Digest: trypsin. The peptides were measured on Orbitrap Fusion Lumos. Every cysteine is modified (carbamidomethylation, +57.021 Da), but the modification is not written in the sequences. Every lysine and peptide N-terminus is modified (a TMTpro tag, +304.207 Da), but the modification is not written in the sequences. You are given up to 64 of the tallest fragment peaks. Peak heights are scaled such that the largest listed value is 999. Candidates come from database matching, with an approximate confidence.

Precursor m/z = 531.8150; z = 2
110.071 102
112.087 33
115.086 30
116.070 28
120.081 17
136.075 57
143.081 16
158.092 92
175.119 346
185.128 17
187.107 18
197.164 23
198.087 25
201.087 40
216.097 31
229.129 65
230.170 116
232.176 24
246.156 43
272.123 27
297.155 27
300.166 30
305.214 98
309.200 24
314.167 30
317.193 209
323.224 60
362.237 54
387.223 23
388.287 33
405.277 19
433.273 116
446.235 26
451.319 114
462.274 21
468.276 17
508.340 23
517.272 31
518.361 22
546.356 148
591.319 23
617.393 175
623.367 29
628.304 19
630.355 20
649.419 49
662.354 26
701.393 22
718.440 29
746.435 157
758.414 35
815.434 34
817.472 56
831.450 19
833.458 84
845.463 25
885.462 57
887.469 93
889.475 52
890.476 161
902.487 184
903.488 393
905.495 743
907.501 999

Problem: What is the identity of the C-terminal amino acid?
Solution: That is arginine (R).

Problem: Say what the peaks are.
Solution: 112.087 [immonium R-NH3]; 158.092 [y1-NH3]; 175.119 [y1]; 229.129 [y2-NH3]; 246.156 [y2]; 272.123 [internal-AEA]; 300.166 [y3-NH3]; 305.214 [cleaved tag]; 317.193 [y3]; 362.237 [b1]; 405.277 [a2]; 433.273 [b2]; 446.235 [y4]; 517.272 [y5]; 518.361 [a3]; 546.356 [b3]; 617.393 [b4]; 630.355 [y6]; 701.393 [y7]; 718.440 [a5]; 746.435 [b5]; 817.472 [b6]

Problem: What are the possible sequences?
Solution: GALAEAAR [99%]

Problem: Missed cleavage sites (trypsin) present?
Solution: No site was missed.

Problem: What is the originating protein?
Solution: Proline-rich AKT1 substrate 1 (Akt1s1, Q9D1F4), residues 52 to 59.